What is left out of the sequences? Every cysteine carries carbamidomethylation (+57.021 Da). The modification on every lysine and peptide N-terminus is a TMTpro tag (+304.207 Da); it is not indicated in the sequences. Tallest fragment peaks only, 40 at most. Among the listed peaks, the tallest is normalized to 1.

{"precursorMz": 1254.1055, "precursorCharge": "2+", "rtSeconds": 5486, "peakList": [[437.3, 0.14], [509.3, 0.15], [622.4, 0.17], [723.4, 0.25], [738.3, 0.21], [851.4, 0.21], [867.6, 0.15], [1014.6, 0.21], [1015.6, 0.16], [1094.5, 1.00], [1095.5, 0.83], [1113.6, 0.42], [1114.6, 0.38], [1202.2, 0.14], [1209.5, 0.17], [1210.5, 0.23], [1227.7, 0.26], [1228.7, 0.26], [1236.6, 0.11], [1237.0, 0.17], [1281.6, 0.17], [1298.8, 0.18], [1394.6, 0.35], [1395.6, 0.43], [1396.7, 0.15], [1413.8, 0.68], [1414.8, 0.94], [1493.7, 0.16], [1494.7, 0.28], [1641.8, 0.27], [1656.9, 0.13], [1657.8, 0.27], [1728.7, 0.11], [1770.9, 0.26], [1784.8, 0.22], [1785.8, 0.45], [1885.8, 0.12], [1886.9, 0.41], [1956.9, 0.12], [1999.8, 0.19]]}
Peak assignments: 437.3 y_3, 509.3 b_2, 622.4 b_3, 723.4 b_4, 738.3 y_6, 851.4 y_7, 867.6 b_6, 1014.6 b_7, 1015.6 b_7 13C, 1094.5 y_9, 1095.5 y_9 13C, 1113.6 b_8, 1114.6 b_8 13C, 1209.5 y_10, 1227.7 b_9, 1298.8 b_10, 1394.6 y_12, 1413.8 b_11, 1493.7 y_13, 1656.9 b_13, 1784.8 y_16, 1885.8 y_17
Peptide: GFLTGSFVNADNELGEDDFR (confidence 99%)
Error: +1.1 ppm
Share of listed intensity explained: 57%
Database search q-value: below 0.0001
Source protein: Aldo-keto reductase (KY5_2459c, A0A291Q7M1)
Species: Streptomyces formicae
Observed mass: 2506.196 Da
Order not shown by the fragments: G1-F2, G5-S6, N12-E13, G15-D17, D18-R20

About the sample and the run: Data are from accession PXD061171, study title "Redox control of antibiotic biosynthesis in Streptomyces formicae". The sample is from Streptomyces formicae. Experimental condition: material: whole-cell biomass; medium: SFM agar; time: 5 days growth. Digestion was done with trypsin. Data were collected with CID fragmentation on Orbitrap Eclipse. Fragment tolerance: 0.5 m/z.